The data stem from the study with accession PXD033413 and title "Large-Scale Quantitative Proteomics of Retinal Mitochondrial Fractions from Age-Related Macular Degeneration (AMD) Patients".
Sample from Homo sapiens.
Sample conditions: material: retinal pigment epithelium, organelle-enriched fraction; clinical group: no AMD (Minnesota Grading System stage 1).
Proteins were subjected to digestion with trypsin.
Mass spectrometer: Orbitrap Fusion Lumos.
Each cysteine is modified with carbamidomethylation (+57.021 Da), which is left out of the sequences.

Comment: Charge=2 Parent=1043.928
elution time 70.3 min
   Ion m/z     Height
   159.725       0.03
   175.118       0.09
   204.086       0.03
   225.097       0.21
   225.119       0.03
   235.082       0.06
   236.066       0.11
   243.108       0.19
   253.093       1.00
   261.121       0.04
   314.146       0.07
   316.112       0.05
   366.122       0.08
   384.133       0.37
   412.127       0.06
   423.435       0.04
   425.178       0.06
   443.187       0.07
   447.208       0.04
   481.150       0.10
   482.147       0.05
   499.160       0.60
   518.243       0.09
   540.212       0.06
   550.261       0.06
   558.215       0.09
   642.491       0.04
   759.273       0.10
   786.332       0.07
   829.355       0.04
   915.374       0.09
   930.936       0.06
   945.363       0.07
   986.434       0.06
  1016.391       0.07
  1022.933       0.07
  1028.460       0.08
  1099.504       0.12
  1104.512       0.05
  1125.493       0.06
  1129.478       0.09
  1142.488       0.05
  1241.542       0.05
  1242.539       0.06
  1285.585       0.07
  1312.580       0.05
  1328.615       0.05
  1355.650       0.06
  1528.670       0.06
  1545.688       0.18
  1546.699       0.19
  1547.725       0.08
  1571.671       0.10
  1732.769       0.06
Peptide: DHMDPYWALENR(cit)DEAHS
Estimated probability: 95%
Formula: C89H123N25O32S | Neutral mass: 2085.841 Da | Order not shown by the fragments: D1-H2, P5-Y6, E10-R12, H16-S17
What each peak is: 253.093 = b2, 499.160 = b4, 384.133 = b3, 225.097 = a2, 243.108 = y2, 1571.671 = y13-NH3, 481.150 = b4-H2O, 759.273 = b6, 518.243 = internal-PYWA, 558.215 = y5, 1129.478 = b9, 366.122 = b3-H2O, 786.332 = y13-NH3++, 1016.391 = b8, 314.146 = y3, 945.363 = b7, 443.187 = y4, 235.082 = b2-H2O, 1125.493 = y10-NH3, 540.212 = y5-H2O, 425.178 = y4-H2O, 316.112 = internal-DEA, 261.121 = internal-PY